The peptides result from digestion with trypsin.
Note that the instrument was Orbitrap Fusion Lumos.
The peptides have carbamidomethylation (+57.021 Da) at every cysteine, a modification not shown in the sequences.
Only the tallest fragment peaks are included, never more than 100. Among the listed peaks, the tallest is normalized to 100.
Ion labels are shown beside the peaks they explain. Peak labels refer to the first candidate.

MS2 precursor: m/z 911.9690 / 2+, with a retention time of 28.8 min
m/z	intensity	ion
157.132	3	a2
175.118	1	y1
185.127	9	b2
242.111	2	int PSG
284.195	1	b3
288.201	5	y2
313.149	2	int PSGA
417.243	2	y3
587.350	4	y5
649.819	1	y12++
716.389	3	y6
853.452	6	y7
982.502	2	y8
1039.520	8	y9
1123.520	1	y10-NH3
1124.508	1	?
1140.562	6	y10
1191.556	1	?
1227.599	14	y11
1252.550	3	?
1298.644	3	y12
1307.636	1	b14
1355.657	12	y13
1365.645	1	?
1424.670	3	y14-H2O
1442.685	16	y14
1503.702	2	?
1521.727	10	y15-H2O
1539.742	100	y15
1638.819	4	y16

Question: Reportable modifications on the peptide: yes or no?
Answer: None.

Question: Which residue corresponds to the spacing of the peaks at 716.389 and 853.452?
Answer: The residue matching the gap of 137.063 is histidine (H), residue mass 137.059.

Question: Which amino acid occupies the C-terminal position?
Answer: Arginine (R).

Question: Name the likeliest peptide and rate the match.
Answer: ALVPSGASTGEHEAVELR
P(correct): 99%

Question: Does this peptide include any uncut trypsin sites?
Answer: No.

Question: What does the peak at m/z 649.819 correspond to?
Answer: The peak at m/z 649.819 is the ion y12++, which here means the last 12 residues (ASTGEHEAVELR), charge 2+.

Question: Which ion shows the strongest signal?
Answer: The ion y15 gives the peak at m/z 1539.742; it corresponds to the last 15 residues (PSGASTGEHEAVELR), charge 1+.